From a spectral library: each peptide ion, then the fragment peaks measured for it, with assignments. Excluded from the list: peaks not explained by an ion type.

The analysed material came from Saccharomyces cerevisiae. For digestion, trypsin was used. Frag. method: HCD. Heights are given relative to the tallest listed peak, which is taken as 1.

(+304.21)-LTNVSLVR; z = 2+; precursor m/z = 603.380
158.092,0.119 [y1-NH3]
175.119,1.000 [y1]
257.161,0.177 [y2-NH3]
274.187,0.085 [y2]
305.215,0.183 [whole tag]
370.245,0.087 [y3-NH3]
387.272,0.077 [y3]
390.304,0.137 [a1]
418.299,0.439 [b1]
474.304,0.103 [y4]
519.347,0.142 [b2]
573.372,0.065 [y5]
594.375,0.149 [prec-H2O^2]
594.867,0.060 [prec-NH3^2]
633.390,0.558 [b3]
687.415,0.099 [y6]
704.464,0.072 [a4]
732.458,0.332 [b4]
788.462,0.477 [y7]
801.480,0.375 [b5-H2O]
819.490,0.596 [b5]
914.564,0.209 [b6-H2O]
932.574,0.375 [b6]
Estimated probability: 0.99

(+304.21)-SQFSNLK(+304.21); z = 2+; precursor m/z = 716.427
305.214,0.358 [whole tag]
364.252,0.092 [a1]
374.236,0.056 [y4-H2O^2]
392.247,0.520 [b1]
451.320,0.854 [y1]
492.310,0.119 [a2]
502.294,0.121 [b2-H2O]
520.305,0.489 [b2]
564.404,0.440 [y2]
639.378,0.271 [a3]
661.421,0.065 [y3-NH3]
667.374,0.585 [b3]
678.447,0.404 [y3]
707.421,0.180 [prec-H2O^2]
707.913,0.270 [prec-NH3^2]
726.411,0.079 [a4]
736.394,0.067 [b4-H2O]
754.405,0.457 [b4]
765.479,0.639 [y4]
840.453,0.154 [a5]
850.437,0.108 [b5-H2O]
868.448,1.000 [b5]
912.547,0.443 [y5]
953.537,0.274 [a6]
963.522,0.053 [b6-H2O]
981.531,0.883 [b6]
1022.595,0.053 [y6-H2O]
1023.579,0.141 [y6-NH3]
1040.604,0.228 [y6]
Estimated probability: 0.99